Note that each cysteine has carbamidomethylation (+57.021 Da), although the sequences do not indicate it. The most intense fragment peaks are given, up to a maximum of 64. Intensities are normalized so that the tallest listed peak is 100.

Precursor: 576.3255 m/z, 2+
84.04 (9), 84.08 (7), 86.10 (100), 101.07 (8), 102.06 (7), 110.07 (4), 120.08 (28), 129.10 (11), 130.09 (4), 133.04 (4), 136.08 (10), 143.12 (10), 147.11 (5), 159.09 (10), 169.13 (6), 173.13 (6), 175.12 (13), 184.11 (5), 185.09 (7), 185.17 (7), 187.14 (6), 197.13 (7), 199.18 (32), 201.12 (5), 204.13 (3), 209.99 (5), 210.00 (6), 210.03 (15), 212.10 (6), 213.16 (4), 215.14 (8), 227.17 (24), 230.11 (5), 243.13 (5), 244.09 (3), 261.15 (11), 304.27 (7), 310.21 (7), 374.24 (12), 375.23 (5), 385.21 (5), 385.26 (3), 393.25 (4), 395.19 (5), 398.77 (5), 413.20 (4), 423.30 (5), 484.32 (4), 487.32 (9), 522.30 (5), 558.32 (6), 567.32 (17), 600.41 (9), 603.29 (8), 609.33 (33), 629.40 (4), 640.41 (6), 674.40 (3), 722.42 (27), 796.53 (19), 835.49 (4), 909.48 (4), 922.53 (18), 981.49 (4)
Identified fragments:
- y1, 175.12
- y3, 375.23
- y4, 522.30
- y5, 609.33
- y6, 722.42
- y7, 835.49
- y8, 922.53
- b2, 230.11
- b2-H2O, 212.10
- b4-NH3, 413.20
- a1, 101.07
- precursor-H2O^2, 567.32
- int SI-CO, 173.13
- int IL-CO, 199.18
- int SI, 201.12
- int IL, 227.17
- imm Q-NH3, 84.04
- imm L/I, 86.10
- imm F, 120.08
ID: QTSILSFLSR [99%]
PTMs: none | Calculated monoisotopic mass: 1150.6346 Da | Matched intensity: 54% | Bond coverage: 7 of 9 | From protein: DNA ligase (TGGT1_208580, S7UJM7) | Stretches of unproven order: Q1-T2, L8-S9

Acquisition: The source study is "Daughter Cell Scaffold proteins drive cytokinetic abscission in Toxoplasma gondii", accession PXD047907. The sample derives from Toxoplasma gondii GT1. The sample: material: tachyzoites. Proteins were subjected to digestion with trypsin. Which instrument? Q Exactive.